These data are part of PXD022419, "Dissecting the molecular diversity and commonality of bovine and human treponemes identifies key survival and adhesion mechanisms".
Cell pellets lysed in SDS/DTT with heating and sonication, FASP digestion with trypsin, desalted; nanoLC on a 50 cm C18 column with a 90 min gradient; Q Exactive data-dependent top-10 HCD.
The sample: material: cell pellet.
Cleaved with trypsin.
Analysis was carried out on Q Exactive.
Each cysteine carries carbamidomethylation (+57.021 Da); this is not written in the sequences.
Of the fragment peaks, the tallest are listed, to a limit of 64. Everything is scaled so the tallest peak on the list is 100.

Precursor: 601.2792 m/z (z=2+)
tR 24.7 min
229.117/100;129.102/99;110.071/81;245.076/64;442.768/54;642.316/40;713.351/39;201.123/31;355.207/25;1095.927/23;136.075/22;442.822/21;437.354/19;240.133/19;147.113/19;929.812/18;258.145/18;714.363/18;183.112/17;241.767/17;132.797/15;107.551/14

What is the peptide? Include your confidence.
{"IDEMAATDHAK": "99%"}

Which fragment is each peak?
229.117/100 [b2];129.102/99 [y1-H2O];110.071/81 [immonium H];245.076/64 [internal DE];442.768/54 [?];642.316/40 [y6];713.351/39 [y7];201.123/31 [a2];355.207/25 [y3];1095.927/23 [?];136.075/22 [?];442.822/21 [?];437.354/19 [?];240.133/19 [?];147.113/19 [y1];929.812/18 [?];258.145/18 [?];714.363/18 [?];183.112/17 [?];241.767/17 [?];132.797/15 [?];107.551/14 [?]

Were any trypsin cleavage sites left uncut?
It has none.

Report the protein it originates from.
DUF4954 domain-containing protein (HMPREF9195_01962, A0AA87NRZ0, Treponema medium), residues 143 to 153.

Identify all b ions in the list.
b2.

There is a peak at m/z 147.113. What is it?
The ion y1 accounts for m/z 147.113: the last residue (K), charge 1+.